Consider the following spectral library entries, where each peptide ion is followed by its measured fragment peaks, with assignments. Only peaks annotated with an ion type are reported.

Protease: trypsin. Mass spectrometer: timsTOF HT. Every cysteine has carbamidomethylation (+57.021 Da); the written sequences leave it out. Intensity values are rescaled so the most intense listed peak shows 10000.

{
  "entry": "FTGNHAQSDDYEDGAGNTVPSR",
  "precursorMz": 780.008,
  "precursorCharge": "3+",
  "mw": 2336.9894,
  "msms": [[730.387,10000,"y7"],[2338.006,9448,"prec"],[359.205,9321,"y3"],[1961.796,5376,"b19-H2O"],[1608.621,5005,"b15"],[1979.806,4912,"b19"],[973.474,4714,"y10"],[1480.566,4583,"b13"],[1365.538,4082,"b12"],[1880.739,4075,"b18"],[1537.594,3677,"b14"],[1862.723,2925,"b18-H2O"],[458.273,2854,"y4"],[673.366,2598,"y6"],[559.322,2559,"y5"],[858.446,2395,"y9"],[1665.647,2239,"b16"],[1580.639,1875,"a15"],[1102.518,1849,"y11"],[774.004,1753,"prec-H2O^3"],[1779.688,1669,"b17"],[1647.634,1256,"b16-H2O"],[1218.486,1215,"b11-H2O"],[1590.624,1171,"b15-H2O"],[756.350,1154,"b7"],[1073.427,974,"b10"],[1519.572,875,"b14-H2O"],[1951.816,833,"a19"],[801.423,774,"y8"],[619.253,745,"b11^2 iso1"],[1265.582,712,"y12"],[713.359,688,"y7-NH3"],[2089.888,661,"y20"],[932.356,583,"b18-NH3^2"],[1347.524,567,"b12-H2O"],[618.756,537,"b11^2"],[628.283,529,"b6"],[537.221,460,"b10^2"]]
}
How sure: 99%

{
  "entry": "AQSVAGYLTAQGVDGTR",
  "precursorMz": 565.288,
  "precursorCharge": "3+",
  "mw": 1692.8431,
  "msms": [[604.304,10000,"y6"],[732.360,5693,"y7"],[803.403,4138,"y8"],[904.444,2979,"y9"],[333.187,2544,"y3"],[714.342,2469,"y7-H2O"],[448.221,2115,"y4"],[677.329,1340,"b7"],[1129.578,1135,"b12-H2O"],[1290.654,1010,"y13-H2O"],[547.273,952,"y5"],[1017.527,912,"y10"],[649.334,834,"a7"],[873.449,706,"b9-H2O"],[659.321,504,"b7-H2O"],[368.193,446,"b4-H2O"],[514.271,446,"b6"],[386.206,437,"b4"],[695.363,405,"y14-H2O^2"],[1219.619,394,"y12-H2O"]]
}
How sure: 99%

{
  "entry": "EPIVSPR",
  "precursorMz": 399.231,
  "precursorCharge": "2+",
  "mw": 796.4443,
  "msms": [[458.272,10000,"y4"],[571.355,8501,"y5"],[359.203,6216,"y3"],[342.178,943,"y3-NH3"],[272.173,887,"y2"],[255.144,741,"y2-NH3"],[668.404,409,"y6"],[440.256,385,"y4-H2O"],[508.275,222,"b5-H2O"],[334.710,150,"y6^2"]]
}
How sure: 99%

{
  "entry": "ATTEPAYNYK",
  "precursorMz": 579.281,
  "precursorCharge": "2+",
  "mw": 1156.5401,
  "msms": [[755.374,10000,"y6"],[985.467,1494,"y8"],[884.412,1373,"y7"],[967.463,737,"y8-H2O"],[424.218,656,"y3"],[658.318,603,"y5"],[570.256,564,"y4-NH3"],[587.285,434,"y4"],[378.188,391,"y6^2"],[738.358,349,"y6-NH3"],[385.172,304,"b4-H2O"],[570.275,292,"prec-H2O^2"],[866.410,268,"y7-H2O"]]
}
How sure: 99%

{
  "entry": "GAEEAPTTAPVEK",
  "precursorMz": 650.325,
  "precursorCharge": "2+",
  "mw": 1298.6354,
  "msms": [[842.465,10000,"y8"],[913.494,2037,"y9"],[472.281,1449,"y4"],[458.190,982,"b5"],[330.130,646,"int(AEE)"],[369.141,592,"b4-H2O"],[644.355,494,"y6"],[543.312,486,"y5"],[745.414,456,"y7"],[387.152,439,"b4"],[810.365,405,"b9-H2O"],[1042.546,400,"y10"],[555.241,378,"b6"],[440.177,354,"b5-H2O"],[258.109,351,"b3"],[824.446,265,"y8-H2O"],[828.375,229,"b9"],[757.330,191,"b8"]]
}
How sure: 99%